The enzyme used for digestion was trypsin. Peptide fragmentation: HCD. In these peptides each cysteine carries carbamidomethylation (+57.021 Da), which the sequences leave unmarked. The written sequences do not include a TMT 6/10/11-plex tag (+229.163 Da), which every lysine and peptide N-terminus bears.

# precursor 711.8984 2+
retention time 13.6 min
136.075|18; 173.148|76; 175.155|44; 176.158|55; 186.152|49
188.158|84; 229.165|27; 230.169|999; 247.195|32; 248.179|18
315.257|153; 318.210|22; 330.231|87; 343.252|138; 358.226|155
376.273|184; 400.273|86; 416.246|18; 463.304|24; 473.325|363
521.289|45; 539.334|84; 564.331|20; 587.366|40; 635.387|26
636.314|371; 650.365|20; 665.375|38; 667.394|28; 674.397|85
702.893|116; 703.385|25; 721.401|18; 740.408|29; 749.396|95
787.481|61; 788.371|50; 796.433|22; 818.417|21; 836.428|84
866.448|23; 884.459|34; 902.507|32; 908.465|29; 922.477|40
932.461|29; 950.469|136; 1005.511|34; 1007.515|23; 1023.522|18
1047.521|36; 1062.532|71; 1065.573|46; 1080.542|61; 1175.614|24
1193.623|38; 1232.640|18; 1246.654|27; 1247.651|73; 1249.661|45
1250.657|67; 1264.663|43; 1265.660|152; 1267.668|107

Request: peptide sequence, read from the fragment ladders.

The uncharged mass of the precursor at m/z 711.8984 (2+) is 1421.782 Da.

The y series goes from the C-terminus, and its starting value is water plus a proton (19.018):
y1 376.273: +357.255 = K(+229.16)
y2 473.325: +97.052 = P
y3 587.366: +114.041 = N
y4 674.397: +87.031 = S
y5 787.481: +113.084 = L/I
y6 902.507: +115.026 = D
y7 1065.573: +163.066 = Y
From the last y ion to the whole peptide (MH+): 357.22 = Q with the terminal +229.16

b ladder (N-terminus first), start = proton (1.007):
b1 358.226: +357.219 = Q with the terminal +229.16
b2 521.289: +163.063 = Y
b3 636.314: +115.025 = D
b4 749.396: +113.082 = L/I
b5 836.428: +87.032 = S
b6 950.469: +114.041 = N
b7 1047.521: +97.052 = P
From: last b ion; to: whole peptide (MH+ - H2O); difference: 357.26 = K(+229.16)

Assigned peptide QYDISNPK, theoretical mass 1421.792 Da. Telling L from I takes more than these masses.

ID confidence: 0.99
Assignments:
136.075,immonium Y
230.169,cleaved tag
330.231,a1
358.226,b1
376.273,y1
473.325,y2
521.289,b2
587.366,y3
636.314,b3
674.397,y4
702.893,precursor-H2O²⁺
703.385,precursor-NH3²⁺
721.401,a4
749.396,b4
787.481,y5
818.417,b5-H2O
836.428,b5
902.507,y6
922.477,a6
932.461,b6-H2O
950.469,b6
1047.521,b7
1065.573,y7